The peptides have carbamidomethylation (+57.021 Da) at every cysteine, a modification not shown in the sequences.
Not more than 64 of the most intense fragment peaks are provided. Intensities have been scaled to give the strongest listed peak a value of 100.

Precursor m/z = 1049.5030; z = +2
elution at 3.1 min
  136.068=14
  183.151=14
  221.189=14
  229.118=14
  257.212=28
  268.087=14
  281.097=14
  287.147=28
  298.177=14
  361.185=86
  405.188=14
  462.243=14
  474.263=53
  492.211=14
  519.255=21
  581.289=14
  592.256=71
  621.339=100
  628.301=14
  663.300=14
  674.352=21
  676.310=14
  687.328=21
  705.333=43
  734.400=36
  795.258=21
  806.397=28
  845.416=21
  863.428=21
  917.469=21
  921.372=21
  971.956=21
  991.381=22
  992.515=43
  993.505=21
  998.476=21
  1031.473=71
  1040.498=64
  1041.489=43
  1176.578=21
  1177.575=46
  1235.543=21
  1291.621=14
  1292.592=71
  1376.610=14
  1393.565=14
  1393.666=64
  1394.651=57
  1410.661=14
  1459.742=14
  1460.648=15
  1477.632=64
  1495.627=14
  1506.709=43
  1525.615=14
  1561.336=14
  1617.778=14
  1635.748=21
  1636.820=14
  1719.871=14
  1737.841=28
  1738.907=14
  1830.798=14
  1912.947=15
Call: SVFEEITDGQEEIFIGER
Reliability: 0.99
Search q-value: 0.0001 | Precursor neutral mass: 2096.991 Da | Order taken from the database: S1-E5, G9-Q10, E12-I13, G16-R18
Peak assignments:
  136.068=14 = ?
  183.151=14 = ?
  221.189=14 = ?
  229.118=14 = ?
  257.212=28 = ?
  268.087=14 = ?
  281.097=14 = ?
  287.147=28 = ?
  298.177=14 = ?
  361.185=86 = y(3)
  405.188=14 = ?
  462.243=14 = ?
  474.263=53 = y(4)
  492.211=14 = ?
  519.255=21 = ?
  581.289=14 = ?
  592.256=71 = b(5)
  621.339=100 = y(5)
  628.301=14 = ?
  663.300=14 = ?
  674.352=21 = ?
  676.310=14 = ?
  687.328=21 = b(6)-18
  705.333=43 = b(6)
  734.400=36 = ?
  795.258=21 = ?
  806.397=28 = b(7)
  845.416=21 = ?
  863.428=21 = ?
  917.469=21 = ?
  921.372=21 = ?
  971.956=21 = ?
  991.381=22 = ?
  992.515=43 = y(8)
  993.505=21 = ?
  998.476=21 = ?
  1031.473=71 = ?
  1040.498=64 = precursor-18^2+
  1041.489=43 = ?
  1176.578=21 = ?
  1177.575=46 = y(10)
  1235.543=21 = b(11)
  1291.621=14 = ?
  1292.592=71 = y(11)
  1376.610=14 = y(12)-17
  1393.565=14 = ?
  1393.666=64 = y(12)
  1394.651=57 = ?
  1410.661=14 = ?
  1459.742=14 = ?
  1460.648=15 = b(13)-17
  1477.632=64 = ?
  1495.627=14 = ?
  1506.709=43 = ?
  1525.615=14 = ?
  1561.336=14 = ?
  1617.778=14 = y(14)-18
  1635.748=21 = ?
  1636.820=14 = ?
  1719.871=14 = ?
  1737.841=28 = b(15)
  1738.907=14 = ?
  1830.798=14 = ?
  1912.947=15 = ?

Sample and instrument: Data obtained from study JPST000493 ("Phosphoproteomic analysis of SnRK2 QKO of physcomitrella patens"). The sample: organism: Physcomitrella patens. The proteins had been digested by trypsin. Spectrometer: TripleTOF 5600.